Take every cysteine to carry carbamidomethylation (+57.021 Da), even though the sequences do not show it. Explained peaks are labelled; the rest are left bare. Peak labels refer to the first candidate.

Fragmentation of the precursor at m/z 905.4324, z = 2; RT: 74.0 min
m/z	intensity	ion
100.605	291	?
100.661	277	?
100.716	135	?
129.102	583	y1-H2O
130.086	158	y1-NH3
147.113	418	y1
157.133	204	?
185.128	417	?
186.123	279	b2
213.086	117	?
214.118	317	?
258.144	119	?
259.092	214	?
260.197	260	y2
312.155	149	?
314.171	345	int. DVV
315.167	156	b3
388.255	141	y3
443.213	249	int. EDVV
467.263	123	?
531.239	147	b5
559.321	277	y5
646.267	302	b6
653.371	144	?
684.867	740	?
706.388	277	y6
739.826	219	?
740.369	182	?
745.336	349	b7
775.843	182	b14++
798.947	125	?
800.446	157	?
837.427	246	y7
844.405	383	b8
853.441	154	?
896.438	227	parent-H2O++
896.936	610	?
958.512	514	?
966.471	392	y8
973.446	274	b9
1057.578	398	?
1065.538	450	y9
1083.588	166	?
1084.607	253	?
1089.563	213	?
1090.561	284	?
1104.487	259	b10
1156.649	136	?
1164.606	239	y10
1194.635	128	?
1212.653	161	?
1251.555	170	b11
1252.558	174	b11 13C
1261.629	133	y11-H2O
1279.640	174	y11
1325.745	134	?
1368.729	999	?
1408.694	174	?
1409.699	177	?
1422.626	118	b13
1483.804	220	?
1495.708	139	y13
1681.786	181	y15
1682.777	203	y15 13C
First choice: KGESEDVVEMFGNQLK, 90%
PTMs: none | Calculated monoisotopic mass: 1808.8615 Da | Explained intensity: 48% | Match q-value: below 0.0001 | Neutral mass: 1808.850 Da

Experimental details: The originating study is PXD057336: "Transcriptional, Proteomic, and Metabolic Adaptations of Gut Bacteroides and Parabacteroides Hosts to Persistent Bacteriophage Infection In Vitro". Enzyme: trypsin. MS/MS on Orbitrap Exploris 480, fragmentation by HCD.